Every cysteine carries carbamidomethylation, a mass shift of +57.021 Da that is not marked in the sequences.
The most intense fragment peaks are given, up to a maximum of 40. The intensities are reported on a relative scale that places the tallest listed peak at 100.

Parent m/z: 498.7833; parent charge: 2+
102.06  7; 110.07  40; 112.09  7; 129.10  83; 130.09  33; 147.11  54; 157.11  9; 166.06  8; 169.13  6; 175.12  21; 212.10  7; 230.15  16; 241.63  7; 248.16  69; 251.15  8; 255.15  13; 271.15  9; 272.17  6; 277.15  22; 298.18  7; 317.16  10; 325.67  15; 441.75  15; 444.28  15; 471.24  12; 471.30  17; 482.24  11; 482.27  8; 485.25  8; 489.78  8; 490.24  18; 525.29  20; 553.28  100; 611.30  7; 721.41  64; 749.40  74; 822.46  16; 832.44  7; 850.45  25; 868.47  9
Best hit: RNPNAPVTK
Estimated probability: 99%
PTMs: none
Chemical formula: C42H73N15O13
Precursor mass error: +0.8 ppm
Share of listed intensity explained: 75%
Bonds covered: 6 of 8
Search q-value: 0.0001
From protein: Pleckstrin homology domain-containing family A member 6 (PLEKHA6, Q9Y2H5)
Residues: 54-62
Organism: Homo sapiens
Neutral mass: 995.552 Da
Stretches of unproven order: R1-N2, P3-N4
Explained peaks: 553.28 [b5] | 129.10 [y1-H2O] | 749.40 [b7] | 248.16 [y2] | 721.41 [a7] | 147.11 [y1] | 130.09 [y1-NH3] | 850.45 [b8] | 277.15 [b5++] | 525.29 [a5] | 822.46 [a8] | 230.15 [y2-H2O] | 444.28 [y4] | 325.67 [b6++] | 317.16 [b6-NH3++] | 271.15 [b2] | 489.78 [precursor-H2O++] | 241.63 [b4++] | 832.44 [b8-H2O] | 298.18 [int PVT] | 112.09 [Imm-R-NH3] | 212.10 [int NP]

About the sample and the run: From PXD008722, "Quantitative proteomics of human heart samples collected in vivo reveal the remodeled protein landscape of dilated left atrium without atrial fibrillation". Taxon: Homo sapiens. Conditions of this sample: material: right atrium biopsy; clinical group: mitral valve regurgitation; fraction: 7. Peptides were produced with trypsin as the protease. Instrument: Q Exactive, HCD.